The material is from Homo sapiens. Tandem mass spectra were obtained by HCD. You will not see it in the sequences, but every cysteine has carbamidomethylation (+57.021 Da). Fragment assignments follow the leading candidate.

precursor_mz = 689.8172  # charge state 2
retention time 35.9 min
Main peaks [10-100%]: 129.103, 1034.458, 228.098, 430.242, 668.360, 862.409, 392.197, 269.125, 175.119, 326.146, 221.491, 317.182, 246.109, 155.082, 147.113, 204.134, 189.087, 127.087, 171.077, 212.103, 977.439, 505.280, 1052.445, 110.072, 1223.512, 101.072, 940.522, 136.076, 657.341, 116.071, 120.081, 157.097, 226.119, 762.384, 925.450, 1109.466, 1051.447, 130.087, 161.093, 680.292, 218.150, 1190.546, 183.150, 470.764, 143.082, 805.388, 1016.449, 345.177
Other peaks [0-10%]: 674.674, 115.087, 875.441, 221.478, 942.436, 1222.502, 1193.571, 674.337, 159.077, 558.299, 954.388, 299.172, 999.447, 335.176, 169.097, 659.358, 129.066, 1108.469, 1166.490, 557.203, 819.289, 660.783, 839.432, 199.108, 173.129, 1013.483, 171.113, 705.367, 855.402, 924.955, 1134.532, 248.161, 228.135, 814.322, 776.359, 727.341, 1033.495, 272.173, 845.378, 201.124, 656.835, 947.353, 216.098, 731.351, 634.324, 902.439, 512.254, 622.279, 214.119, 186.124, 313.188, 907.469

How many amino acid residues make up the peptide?
Peptide length = 15 residues.

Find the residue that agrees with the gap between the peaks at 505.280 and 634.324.
gap=129.044; residue=glutamate (E); residue mass=129.043

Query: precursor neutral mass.
Mass (neutral) 1377.620 Da, computed as (m/z − 1.00728) × 2.

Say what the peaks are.
147.11 is y(1), 204.13 is y(2), 335.18 is y(3), 392.20 is y(4), 505.28 is y(5), 634.32 is y(6), 805.39 is y(8), 862.41 is y(9), 977.44 is y(10), 1034.46 is y(11), 1190.55 is y(13), 189.09 is b(2), 246.11 is b(3), 345.18 is b(4), 129.10 is y(1)-H2O, 130.09 is y(1)-NH3, 186.12 is y(2)-H2O, 845.38 is y(9)-NH3, 1016.45 is y(11)-H2O, 171.08 is b(2)-H2O, 228.10 is b(3)-H2O, 161.09 is a(2), 317.18 is a(4), 214.12 is internal GVG

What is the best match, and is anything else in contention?
STGVGDGGNELGMGK
Conf.: 0.99

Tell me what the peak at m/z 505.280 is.
At m/z 505.280 the ion is y(5), which denotes the last 5 residues (LGMGK), charge 1+.

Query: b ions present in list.
b2, b3 and b4.